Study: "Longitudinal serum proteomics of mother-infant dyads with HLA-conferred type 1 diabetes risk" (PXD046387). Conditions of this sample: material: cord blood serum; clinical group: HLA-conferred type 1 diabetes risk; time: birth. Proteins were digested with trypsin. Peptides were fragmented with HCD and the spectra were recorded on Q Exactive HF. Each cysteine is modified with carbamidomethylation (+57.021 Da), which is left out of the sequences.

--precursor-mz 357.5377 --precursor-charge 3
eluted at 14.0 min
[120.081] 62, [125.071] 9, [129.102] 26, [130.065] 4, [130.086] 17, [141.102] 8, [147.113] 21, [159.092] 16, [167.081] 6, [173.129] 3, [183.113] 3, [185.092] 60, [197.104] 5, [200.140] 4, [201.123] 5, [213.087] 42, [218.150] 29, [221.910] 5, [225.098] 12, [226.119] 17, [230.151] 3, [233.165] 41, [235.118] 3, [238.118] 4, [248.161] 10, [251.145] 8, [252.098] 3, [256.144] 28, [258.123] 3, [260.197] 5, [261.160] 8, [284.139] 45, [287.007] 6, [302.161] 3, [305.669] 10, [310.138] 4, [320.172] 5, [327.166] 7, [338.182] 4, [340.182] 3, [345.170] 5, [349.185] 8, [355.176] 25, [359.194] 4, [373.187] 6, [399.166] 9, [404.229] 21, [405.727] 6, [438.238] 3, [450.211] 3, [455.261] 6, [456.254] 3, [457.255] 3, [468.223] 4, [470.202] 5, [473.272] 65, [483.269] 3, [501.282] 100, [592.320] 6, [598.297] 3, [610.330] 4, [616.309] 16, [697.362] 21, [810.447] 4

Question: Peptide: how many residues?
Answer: Length: 9 residues.

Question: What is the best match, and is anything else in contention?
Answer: LFLSHPQTK
Estimated probability: 0.99
Also possible: none

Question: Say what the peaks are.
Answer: 120.081: Imm-F, 129.102: y1-H2O, 130.086: y1-NH3, 147.113: y1, 230.151: y2-H2O, 233.165: a2, 248.161: y2, 261.160: b2, 305.669: y5++, 320.172: internal LSH-H2O, 327.166: internal PQT, 338.182: internal LSH, 340.182: y6-H2O++, 349.185: y6++, 359.194: y3-NH3, 405.727: y7++, 450.211: internal SHPQ, 455.261: y4-H2O, 473.272: y4, 592.320: y5-H2O, 610.330: y5, 697.362: y6, 810.447: y7